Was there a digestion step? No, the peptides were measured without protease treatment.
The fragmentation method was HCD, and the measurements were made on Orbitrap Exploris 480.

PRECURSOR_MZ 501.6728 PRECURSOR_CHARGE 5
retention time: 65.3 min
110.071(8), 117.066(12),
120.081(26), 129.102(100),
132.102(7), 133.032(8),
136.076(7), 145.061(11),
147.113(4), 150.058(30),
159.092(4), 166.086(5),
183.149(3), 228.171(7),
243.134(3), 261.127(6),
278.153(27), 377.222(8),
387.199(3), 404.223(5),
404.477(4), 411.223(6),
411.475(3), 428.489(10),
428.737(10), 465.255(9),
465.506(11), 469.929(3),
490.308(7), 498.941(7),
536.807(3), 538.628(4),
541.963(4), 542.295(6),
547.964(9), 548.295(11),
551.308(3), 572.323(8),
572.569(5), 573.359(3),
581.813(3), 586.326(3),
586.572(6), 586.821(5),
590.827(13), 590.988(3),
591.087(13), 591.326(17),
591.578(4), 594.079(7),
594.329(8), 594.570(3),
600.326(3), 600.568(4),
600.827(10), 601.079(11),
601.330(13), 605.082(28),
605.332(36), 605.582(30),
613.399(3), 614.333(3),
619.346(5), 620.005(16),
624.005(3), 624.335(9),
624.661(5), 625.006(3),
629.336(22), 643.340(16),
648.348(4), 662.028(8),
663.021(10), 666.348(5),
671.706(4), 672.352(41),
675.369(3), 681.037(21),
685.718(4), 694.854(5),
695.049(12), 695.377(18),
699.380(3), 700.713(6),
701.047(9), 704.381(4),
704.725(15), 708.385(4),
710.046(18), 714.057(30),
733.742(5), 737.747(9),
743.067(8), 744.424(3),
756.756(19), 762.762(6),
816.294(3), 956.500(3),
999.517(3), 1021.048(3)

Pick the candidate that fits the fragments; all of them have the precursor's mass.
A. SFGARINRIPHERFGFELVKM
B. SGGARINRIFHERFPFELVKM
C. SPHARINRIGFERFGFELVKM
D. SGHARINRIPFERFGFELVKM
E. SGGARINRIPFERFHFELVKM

B, which is SGGARINRIFHERFPFELVKM.

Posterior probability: 99%
Identified fragments: 672.352 (b17^3), 605.332 (b11^2), 150.058 (y1), 278.153 (y2), 120.081 (imm(F)), 629.336 (b16^3), 710.046 (b18^3), 117.066 (a2), 548.295 (int. RFPF), 145.061 (b2), 547.964 (b14^3), 110.071 (imm(H)), 377.222 (y3), 743.067 (b19^3), 498.941 (b13^3), 490.308 (y4), 261.127 (y2-NH3), 619.346 (y5), 648.348 (y10^2), 586.326 (int. PFELV), 999.517 (b17-NH3^2), 536.807 (b10^2)